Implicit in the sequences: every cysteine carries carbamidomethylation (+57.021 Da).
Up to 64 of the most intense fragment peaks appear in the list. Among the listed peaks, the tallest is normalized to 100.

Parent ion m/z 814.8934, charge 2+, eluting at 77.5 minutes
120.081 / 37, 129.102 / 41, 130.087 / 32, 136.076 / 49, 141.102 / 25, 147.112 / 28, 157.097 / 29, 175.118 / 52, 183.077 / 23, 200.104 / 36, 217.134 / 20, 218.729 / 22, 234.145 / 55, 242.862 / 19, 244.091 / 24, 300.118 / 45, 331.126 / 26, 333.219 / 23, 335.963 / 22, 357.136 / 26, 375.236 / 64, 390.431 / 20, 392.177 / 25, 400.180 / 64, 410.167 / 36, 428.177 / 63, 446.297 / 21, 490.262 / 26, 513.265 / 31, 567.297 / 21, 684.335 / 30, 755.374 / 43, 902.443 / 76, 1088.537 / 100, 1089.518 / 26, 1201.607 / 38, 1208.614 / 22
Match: PSDGAIWFAGHDISR
Chance of being right: 99%
Mods: none | Calculated mass: 1627.7743 Da | Share of listed intensity explained: 58% | Cleavages seen: 10 of 14 | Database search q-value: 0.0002 | From protein: Cell division ATP-binding protein FtsE (ftsE, B4EX05) | Organism: Proteus mirabilis | Observed mass: 1627.772 Da | Residues the ladder does not order: P1-D3, G10-H11, I13-S14
Labelled peaks: 120.08 is imm F | 157.10 is a2 | 175.12 is y1 | 244.09 is internal DGA | 300.12 is b3 | 331.13 is internal SDGA | 357.14 is b4 | 375.24 is y3 | 400.18 is a5 | 410.17 is b5-H2O | 428.18 is b5 | 490.26 is y4 | 684.34 is y6 | 755.37 is y7 | 902.44 is y8 | 1088.54 is y9 | 1201.61 is y10

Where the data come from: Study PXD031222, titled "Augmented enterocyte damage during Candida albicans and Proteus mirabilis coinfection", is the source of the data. The study covers Candida albicans and Proteus mirabilis HI4320. Protein digestion was performed with trypsin. Instrument for these spectra: Q Exactive HF.